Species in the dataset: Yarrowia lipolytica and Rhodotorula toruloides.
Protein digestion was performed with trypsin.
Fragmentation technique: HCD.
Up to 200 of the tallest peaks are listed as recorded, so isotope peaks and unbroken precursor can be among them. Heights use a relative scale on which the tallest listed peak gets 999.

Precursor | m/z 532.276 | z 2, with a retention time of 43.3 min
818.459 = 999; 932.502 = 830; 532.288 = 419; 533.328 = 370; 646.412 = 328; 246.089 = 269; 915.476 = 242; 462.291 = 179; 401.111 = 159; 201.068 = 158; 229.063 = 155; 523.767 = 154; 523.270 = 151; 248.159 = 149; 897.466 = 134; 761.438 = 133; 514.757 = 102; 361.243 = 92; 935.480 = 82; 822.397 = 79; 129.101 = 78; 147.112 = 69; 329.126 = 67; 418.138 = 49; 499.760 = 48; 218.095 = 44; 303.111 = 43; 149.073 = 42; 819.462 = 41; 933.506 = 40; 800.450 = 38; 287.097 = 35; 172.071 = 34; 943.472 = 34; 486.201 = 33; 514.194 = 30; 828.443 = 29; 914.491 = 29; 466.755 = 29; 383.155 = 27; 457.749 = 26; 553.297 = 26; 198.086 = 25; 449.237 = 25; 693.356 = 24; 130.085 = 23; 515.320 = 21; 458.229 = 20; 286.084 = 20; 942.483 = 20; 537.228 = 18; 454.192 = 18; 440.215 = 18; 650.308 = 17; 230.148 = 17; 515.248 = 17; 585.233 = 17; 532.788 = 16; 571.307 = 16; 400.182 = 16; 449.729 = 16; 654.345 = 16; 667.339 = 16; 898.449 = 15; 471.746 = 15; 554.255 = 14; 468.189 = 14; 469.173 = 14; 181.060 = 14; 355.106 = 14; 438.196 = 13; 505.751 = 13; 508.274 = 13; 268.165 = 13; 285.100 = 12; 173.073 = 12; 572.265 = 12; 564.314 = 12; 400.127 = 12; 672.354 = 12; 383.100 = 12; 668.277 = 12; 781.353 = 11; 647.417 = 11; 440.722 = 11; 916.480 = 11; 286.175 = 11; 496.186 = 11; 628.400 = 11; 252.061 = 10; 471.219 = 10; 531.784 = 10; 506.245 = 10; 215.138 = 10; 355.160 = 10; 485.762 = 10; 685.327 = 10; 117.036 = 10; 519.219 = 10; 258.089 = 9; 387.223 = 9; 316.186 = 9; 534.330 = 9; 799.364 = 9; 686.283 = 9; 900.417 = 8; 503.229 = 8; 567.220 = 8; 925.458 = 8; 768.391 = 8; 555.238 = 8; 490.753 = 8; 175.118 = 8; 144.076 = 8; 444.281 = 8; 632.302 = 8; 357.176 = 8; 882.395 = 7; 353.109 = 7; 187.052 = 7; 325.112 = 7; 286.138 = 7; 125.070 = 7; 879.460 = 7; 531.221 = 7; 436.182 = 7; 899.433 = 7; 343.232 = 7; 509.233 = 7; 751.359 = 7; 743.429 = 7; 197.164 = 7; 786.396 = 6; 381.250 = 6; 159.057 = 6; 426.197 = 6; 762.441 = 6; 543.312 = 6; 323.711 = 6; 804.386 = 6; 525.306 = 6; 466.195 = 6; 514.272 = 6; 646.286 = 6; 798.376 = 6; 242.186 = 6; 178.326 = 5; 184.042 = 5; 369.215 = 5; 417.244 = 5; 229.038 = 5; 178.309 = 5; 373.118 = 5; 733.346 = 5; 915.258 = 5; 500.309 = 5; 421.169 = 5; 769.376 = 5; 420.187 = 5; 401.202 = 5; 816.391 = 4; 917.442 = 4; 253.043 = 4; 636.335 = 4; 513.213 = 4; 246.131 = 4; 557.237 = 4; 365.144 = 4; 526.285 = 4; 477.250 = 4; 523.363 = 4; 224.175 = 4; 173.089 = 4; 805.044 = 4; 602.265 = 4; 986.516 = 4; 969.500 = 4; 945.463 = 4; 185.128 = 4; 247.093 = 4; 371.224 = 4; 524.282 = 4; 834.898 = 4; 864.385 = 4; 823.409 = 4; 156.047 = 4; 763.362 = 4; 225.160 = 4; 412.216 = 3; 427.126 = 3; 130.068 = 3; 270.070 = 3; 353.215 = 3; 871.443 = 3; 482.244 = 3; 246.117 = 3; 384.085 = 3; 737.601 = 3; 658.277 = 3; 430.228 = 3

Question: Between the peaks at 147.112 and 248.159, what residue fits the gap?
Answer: The spacing comes out at 101.047. That corresponds to threonine (T), residue mass 101.048.

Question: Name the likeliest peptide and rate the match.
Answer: {"MNGDLATLTK": "almost certain, 99%"}

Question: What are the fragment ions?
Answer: 147.112 -> y1, 248.159 -> y2, 361.243 -> y3, 462.291 -> y4, 646.412 -> y6, 323.711 -> y6++, 761.438 -> y7, 818.459 -> y8, 932.502 -> y9, 466.755 -> y9++, 246.089 -> b2, 303.111 -> b3, 418.138 -> b4, 816.391 -> b8, 917.442 -> b9, 129.101 -> y1-H2O, 130.085 -> y1-NH3, 230.148 -> y2-H2O, 343.232 -> y3-H2O, 444.281 -> y4-H2O, 515.320 -> y5-H2O, 628.400 -> y6-H2O, 743.429 -> y7-H2O, 800.450 -> y8-H2O, 914.491 -> y9-H2O, 915.476 -> y9-NH3, 457.749 -> y9-H2O++, 229.063 -> b2-NH3, 285.100 -> b3-H2O, 286.084 -> b3-NH3, 400.127 -> b4-H2O, 401.111 -> b4-NH3, 513.213 -> b5-H2O, 514.194 -> b5-NH3, 585.233 -> b6-NH3, 686.283 -> b7-NH3, 798.376 -> b8-H2O, 799.364 -> b8-NH3, 899.433 -> b9-H2O, 900.417 -> b9-NH3, 218.095 -> a2, 523.270 -> precursor-H2O++, 523.767 -> precursor-NH3++, 144.076 -> internal-NG-CO, 172.071 -> internal-NG, 173.089 -> internal-AT, 185.128 -> internal-LA, 215.138 -> internal-TL, 268.165 -> internal-LAT-H2O, 286.138 -> internal-GDL, 286.175 -> internal-LAT, 287.097 -> internal-NGD, 316.186 -> internal-TLT, 357.176 -> internal-GDLA, 387.223 -> internal-ATLT, 400.182 -> internal-NGDL, 401.202 -> internal-DLAT, 247.093 -> b2 iso1, 647.417 -> y6 iso1, 762.441 -> y7 iso1, 819.462 -> y8 iso1, 916.480 -> y9-NH3 iso1, 933.506 -> y9 iso1
Looks chimeric with: KLEEFLER (2+, m/z 532.29): 175.118 -> y1, 242.186 -> b2, 417.244 -> y3, 564.314 -> y4, 693.356 -> y5, 822.397 -> y6, 935.480 -> y7